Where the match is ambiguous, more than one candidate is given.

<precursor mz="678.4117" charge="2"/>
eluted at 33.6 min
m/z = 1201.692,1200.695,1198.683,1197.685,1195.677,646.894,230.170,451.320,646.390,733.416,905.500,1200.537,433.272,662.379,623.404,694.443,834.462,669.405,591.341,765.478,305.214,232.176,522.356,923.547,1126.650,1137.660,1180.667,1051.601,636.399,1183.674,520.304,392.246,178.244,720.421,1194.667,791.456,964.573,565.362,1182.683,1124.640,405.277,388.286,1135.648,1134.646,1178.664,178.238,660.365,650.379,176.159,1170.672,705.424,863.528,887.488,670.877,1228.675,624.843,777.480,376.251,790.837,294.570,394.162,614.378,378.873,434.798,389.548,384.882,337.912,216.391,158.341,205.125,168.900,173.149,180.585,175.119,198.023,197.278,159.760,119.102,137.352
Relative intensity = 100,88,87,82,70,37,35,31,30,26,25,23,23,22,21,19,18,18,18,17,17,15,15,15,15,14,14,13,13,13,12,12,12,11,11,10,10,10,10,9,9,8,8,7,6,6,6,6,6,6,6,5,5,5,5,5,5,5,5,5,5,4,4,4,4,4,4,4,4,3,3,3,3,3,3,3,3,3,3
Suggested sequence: [TMTpro]-QSAAATAK[TMTpro] (0.99)
Formula: C46[13C]14H104N12[15N]4O18; Mass error: +1.7 ppm; Intensity explained: 26%; Protein's organism: Homo sapiens; Cleavage: one end was not made by the enzyme
Marked peaks: tag ion (305.21), a1 (405.28), b1 (433.27), y1 (451.32), b2 (520.30), y2 (522.36), b3 (591.34), y3 (623.40), b4 (662.38), prec-H2O++ (669.41), y4 (694.44), a5 (705.42), b5 (733.42), y5 (765.48), b6 (834.46), b7-H2O (887.49), b7 (905.50), y7 (923.55)

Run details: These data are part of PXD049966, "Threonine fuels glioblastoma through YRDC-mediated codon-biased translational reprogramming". Sample: Homo sapiens. Sample details: strain: GSC456; material: glioblastoma stem cells; health: glioblastoma; fraction: 04. The digesting enzyme was trypsin. Recorded with HCD fragmentation (instrument: Orbitrap Fusion Lumos).